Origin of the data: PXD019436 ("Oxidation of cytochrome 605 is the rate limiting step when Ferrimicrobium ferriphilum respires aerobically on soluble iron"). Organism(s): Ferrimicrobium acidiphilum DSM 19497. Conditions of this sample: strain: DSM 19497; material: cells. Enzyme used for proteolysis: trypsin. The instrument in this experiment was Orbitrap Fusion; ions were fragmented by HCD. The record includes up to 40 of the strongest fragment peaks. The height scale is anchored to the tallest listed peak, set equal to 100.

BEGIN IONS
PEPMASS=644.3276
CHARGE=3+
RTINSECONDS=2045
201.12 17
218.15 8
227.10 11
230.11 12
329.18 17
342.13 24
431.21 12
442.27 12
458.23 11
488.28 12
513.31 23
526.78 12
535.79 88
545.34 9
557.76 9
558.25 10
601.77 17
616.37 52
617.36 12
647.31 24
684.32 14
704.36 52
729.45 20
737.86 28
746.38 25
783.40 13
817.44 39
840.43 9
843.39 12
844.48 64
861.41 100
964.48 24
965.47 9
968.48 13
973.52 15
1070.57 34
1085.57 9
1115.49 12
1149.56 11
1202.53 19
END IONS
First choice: M(ox)LKEEVDPEDIAEVVAK (99%)
Modified residues: oxidation on M1 | Formula: C83H139N19O31S | Explained intensity: 62% | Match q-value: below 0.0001 | Organism: Ferrimicrobium acidiphilum | Residues the ladder does not order: M1-E5, E13-V15, A16-K17
Fragment assignments:
y2-NH3	201.12
y2	218.15
internal PE	227.10
internal DPE	342.13
b7++	431.21
y10-H2O++	526.78
y10++	535.79
y5	545.34
b10++	601.77
y6	616.37
b5	647.31
y7	729.45
b6	746.38
b7-H2O	843.39
y8	844.48
b7	861.41
y9	973.52
y10	1070.57
b10	1202.53